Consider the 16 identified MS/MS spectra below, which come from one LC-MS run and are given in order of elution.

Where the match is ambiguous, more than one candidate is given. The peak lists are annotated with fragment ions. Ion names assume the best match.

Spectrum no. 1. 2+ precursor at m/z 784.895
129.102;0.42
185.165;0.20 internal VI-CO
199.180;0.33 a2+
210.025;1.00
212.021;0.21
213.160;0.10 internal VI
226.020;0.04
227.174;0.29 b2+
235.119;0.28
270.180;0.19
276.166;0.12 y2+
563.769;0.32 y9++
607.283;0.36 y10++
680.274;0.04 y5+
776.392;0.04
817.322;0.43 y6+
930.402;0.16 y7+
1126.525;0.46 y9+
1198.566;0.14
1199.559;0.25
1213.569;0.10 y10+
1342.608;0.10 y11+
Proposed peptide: LLESPVIHC(cam)DETR
Probability correct: 0.90
Also possible: nothing close
PTMs: carbamidomethylation on C9
Molecular formula: C66H109N19O23S
Calculated monoisotopic mass: 1567.7664 Da
Neutral mass: 1567.775 Da
Order not fixed by the main ion series: P5-V6, C9-E11, T12-R13

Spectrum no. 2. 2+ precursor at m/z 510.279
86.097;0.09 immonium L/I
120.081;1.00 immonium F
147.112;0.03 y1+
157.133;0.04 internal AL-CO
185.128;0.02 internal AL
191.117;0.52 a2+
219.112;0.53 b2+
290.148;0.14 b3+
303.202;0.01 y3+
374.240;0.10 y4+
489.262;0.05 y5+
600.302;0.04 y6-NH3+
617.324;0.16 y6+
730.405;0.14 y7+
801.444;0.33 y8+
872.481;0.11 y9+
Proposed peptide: FAALQDAGVK
Probability correct: 0.99
Also possible: nothing close
PTMs: none
Molecular formula: C46H74N12O14
Calculated monoisotopic mass: 1018.5447 Da
Neutral mass: 1018.543 Da
Order not fixed by the main ion series: G8-V9

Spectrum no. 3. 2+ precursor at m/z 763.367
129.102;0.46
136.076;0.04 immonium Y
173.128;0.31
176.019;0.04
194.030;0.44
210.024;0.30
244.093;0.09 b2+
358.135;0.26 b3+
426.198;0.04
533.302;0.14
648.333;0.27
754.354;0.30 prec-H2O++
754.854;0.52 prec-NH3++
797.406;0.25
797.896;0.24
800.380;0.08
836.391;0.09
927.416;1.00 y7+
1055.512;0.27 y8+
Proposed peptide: QDNIKPEEYFSR
Probability correct: 0.90
Also possible: nothing close
PTMs: none
Molecular formula: C67H100N18O23
Calculated monoisotopic mass: 1524.7209 Da
Neutral mass: 1524.719 Da
Order not fixed by the main ion series: Q1-D2, P6-R12

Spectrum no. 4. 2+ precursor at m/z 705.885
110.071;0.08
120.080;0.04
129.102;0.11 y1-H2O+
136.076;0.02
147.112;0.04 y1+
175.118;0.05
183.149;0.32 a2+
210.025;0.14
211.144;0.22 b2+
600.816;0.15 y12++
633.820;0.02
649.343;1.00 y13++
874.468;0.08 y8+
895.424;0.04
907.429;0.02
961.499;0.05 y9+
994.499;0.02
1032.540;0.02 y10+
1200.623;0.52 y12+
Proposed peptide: IPPAASPTMVEAVK
Probability correct: 0.90
Also possible: nothing close
PTMs: none
Molecular formula: C63H107N15O19S
Calculated monoisotopic mass: 1409.7588 Da
Neutral mass: 1409.755 Da
Order not fixed by the main ion series: P3-A4, P7-V13

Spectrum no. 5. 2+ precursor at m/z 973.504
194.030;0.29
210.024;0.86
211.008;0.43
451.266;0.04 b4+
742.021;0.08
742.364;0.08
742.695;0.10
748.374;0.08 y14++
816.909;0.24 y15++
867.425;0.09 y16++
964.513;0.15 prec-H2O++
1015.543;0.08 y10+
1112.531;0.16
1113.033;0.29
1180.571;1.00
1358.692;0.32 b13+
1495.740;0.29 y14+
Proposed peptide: VLTHHDDIAATLAEQGVR
Probability correct: 0.90
Also possible: nothing close
PTMs: none
Molecular formula: C83H136N26O28
Calculated monoisotopic mass: 1945.0017 Da
Neutral mass: 1944.993 Da
Order not fixed by the main ion series: V1-L2, H5-I8, A9-A13, E14-R18

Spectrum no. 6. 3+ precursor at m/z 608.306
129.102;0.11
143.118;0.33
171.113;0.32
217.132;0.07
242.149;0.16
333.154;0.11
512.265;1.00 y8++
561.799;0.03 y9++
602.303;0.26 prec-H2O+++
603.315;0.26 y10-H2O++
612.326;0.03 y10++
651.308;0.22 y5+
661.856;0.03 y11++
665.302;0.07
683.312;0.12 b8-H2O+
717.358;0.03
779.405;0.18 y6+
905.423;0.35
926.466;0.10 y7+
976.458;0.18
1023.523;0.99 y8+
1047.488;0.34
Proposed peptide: QGSGGNVTVPFKEEAFR
Probability correct: 0.90
Also possible: nothing close
PTMs: none
Molecular formula: C80H123N23O26
Calculated monoisotopic mass: 1821.9010 Da
Neutral mass: 1821.896 Da
Order not fixed by the main ion series: Q1-N6, E13-R17

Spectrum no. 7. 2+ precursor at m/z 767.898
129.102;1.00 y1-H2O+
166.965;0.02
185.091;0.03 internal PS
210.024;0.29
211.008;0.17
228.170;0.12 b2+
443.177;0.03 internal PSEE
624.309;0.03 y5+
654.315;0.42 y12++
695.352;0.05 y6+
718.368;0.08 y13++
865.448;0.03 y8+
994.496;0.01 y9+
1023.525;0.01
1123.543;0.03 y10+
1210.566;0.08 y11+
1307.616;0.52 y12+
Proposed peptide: VKPSEEVAAWGSFK
Probability correct: 0.99
Also possible: nothing close
PTMs: none
Molecular formula: C71H107N17O21
Calculated monoisotopic mass: 1533.7827 Da
Neutral mass: 1533.781 Da
Order not fixed by the main ion series: V7-A8, W10-K14

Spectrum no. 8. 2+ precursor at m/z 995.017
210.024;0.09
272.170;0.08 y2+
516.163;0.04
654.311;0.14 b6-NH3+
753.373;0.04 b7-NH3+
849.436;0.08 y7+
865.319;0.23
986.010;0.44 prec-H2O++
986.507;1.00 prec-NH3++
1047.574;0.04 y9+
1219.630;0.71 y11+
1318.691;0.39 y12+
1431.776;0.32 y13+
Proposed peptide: QEDGKLVGDVVYETALPR
Probability correct: 0.90
Also possible: nothing close
PTMs: none
Molecular formula: C87H141N23O30
Calculated monoisotopic mass: 1988.0215 Da
Neutral mass: 1988.019 Da
Order not fixed by the main ion series: Q1-K5, G8-D9, Y12-L16, P17-R18

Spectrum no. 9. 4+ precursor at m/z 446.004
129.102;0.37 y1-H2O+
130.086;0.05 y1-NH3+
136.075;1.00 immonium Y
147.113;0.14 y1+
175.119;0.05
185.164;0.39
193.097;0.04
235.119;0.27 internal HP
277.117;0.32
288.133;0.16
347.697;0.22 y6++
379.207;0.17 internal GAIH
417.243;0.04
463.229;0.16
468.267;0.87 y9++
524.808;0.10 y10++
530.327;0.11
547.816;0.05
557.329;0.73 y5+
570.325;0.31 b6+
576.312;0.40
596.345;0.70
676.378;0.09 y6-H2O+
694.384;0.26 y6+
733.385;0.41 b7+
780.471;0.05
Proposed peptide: DGKLVGYLGAIHPELAK
Probability correct: 0.90
Also possible: nothing close
PTMs: none
Molecular formula: C82H133N21O23
Calculated monoisotopic mass: 1779.9883 Da
Neutral mass: 1779.987 Da
Order not fixed by the main ion series: D1-G6, G9-I11, P13-A16
Apparently also in the isolation window: LVPHEVLPFPAKDHLLLER/5 at m/z 445.46, with 175.119 [y1+], 417.243 [y3+], 530.327 [y4+], 576.312 [b5+], 780.471 [y6+]

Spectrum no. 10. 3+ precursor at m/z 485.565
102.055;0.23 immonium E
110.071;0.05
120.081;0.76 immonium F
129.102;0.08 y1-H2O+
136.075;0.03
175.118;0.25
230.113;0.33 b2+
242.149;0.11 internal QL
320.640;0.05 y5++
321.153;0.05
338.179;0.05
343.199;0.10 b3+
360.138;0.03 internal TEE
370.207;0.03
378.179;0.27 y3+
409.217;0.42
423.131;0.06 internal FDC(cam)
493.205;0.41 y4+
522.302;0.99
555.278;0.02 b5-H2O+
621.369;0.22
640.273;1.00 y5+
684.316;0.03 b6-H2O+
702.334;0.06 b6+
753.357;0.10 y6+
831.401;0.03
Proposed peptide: TQLTEEIFDC(cam)AK
Probability correct: 0.99
Also possible: nothing close
PTMs: carbamidomethylation on C10
Molecular formula: C62H99N15O23S
Calculated monoisotopic mass: 1453.6759 Da
Neutral mass: 1453.673 Da
Order not fixed by the main ion series: T1-Q2, T4-E6, C10-K12

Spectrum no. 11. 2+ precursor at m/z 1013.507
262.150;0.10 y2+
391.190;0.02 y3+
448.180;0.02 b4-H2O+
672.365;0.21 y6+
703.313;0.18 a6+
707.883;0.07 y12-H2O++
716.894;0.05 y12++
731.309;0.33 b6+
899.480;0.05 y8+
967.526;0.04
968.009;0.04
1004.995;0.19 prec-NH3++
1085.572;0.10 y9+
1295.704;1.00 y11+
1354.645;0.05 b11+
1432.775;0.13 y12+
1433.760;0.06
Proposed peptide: NSTYQHPIWNLPAIESR
Probability correct: 0.90
Also possible: nothing close
PTMs: none
Molecular formula: C91H136N26O27
Calculated monoisotopic mass: 2025.0068 Da
Neutral mass: 2024.999 Da
Order not fixed by the main ion series: N1-Q5, P7-I8, N10-L11, P12-I14, S16-R17

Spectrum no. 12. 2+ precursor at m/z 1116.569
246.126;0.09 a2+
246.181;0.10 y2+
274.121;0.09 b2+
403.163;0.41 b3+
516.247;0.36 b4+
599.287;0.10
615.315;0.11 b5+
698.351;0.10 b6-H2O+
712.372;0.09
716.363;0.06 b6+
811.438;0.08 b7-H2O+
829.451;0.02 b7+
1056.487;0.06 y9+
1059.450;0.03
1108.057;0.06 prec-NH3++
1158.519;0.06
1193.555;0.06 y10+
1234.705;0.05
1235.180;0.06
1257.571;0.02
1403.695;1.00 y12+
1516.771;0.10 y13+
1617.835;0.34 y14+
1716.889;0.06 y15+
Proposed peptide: C(cam)LELVTLPIHSEC(cam)TYAVVK
Probability correct: 0.99
Also possible: nothing close
PTMs: carbamidomethylation on C1 and carbamidomethylation on C13
Molecular formula: C99H162N24O30S2
Calculated monoisotopic mass: 2231.1330 Da
Neutral mass: 2231.123 Da
Order not fixed by the main ion series: C1-L2, P8-I9, S11-V17, V18-K19

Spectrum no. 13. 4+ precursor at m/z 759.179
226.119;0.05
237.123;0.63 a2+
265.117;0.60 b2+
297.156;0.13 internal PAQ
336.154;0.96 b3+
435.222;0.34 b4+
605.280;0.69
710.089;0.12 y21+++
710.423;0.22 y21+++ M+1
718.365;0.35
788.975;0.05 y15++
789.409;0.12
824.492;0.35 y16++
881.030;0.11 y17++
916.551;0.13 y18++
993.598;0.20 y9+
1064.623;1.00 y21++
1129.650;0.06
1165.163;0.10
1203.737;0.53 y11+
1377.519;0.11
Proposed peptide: TYAVVATAEPAQAIAASSKPLPITLTAHLK
Probability correct: 0.90
Also possible: nothing close
PTMs: none
Molecular formula: C138H229N35O41
Calculated monoisotopic mass: 3032.6910 Da
Neutral mass: 3032.687 Da
Order not fixed by the main ion series: T1-Y2, V5-E9, P10-Q12, A16-K19, P20-L21, P22-K30

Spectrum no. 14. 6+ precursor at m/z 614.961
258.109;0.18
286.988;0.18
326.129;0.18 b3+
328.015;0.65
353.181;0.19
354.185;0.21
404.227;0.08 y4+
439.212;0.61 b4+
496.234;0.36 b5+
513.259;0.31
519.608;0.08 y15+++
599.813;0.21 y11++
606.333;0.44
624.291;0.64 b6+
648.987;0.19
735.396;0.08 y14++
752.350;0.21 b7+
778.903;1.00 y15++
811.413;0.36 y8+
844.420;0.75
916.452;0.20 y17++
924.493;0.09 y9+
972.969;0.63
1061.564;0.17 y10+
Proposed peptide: HGMLGQQSETDQAATAINQM(ox)SATVHHIAQHAGATR
Probability correct: 0.90
Also possible: nothing close
PTMs: oxidation on M20
Molecular formula: C150H242N52O53S2
Calculated monoisotopic mass: 3683.7281 Da
Neutral mass: 3683.722 Da
Order not fixed by the main ion series: H1-M3, S8-N18, Q19-M20, A22-V24, A28-A31, G32-R35

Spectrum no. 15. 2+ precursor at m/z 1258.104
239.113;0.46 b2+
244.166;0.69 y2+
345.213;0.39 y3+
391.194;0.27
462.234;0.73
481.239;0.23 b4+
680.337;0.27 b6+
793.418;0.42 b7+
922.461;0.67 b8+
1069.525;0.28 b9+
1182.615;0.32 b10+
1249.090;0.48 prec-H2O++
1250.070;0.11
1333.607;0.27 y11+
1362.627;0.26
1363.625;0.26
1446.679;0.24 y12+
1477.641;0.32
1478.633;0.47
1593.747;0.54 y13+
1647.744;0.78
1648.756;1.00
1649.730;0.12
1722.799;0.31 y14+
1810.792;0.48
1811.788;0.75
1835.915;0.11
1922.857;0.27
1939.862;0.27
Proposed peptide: HTLEQALEFIQDDELC(cam)EVTPK
Probability correct: 0.90
Also possible: nothing close
PTMs: carbamidomethylation on C16
Molecular formula: C109H171N27O39S
Calculated monoisotopic mass: 2514.1948 Da
Neutral mass: 2514.193 Da
Order not fixed by the main ion series: H1-T2, L3-E4, Q5-A6, Q11-V18, P20-K21

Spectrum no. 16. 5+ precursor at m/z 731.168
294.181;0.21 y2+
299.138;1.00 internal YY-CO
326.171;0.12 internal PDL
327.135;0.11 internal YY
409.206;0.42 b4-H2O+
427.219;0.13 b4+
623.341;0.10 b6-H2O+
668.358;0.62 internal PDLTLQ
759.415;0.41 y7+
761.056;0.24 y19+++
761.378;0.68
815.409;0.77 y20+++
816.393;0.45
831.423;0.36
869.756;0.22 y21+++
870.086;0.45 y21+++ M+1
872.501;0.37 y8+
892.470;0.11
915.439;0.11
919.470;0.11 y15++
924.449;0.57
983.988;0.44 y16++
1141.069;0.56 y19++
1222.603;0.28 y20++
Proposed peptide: LTPDLTLQYYYSNLEDFYKQHFLGATHVFK
Probability correct: 0.90
Also possible: nothing close
PTMs: none
Molecular formula: C174H247N39O48
Calculated monoisotopic mass: 3650.8086 Da
Neutral mass: 3650.804 Da
Order not fixed by the main ion series: L1-D4, L5-Y9, S12-L14, D16-F22, G24-V28, F29-K30

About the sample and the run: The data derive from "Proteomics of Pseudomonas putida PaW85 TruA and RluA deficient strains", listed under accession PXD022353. The sample originates from Pseudomonas putida KT2440. The sample: strain: PaW85 (KT2440 isogenic); material: whole cells; genotype: rluA deletion; medium: M9 glucose + casamino acids; time: mid-log phase. Proteins were subjected to digestion with trypsin. What were the spectra measured on? LTQ Orbitrap XL.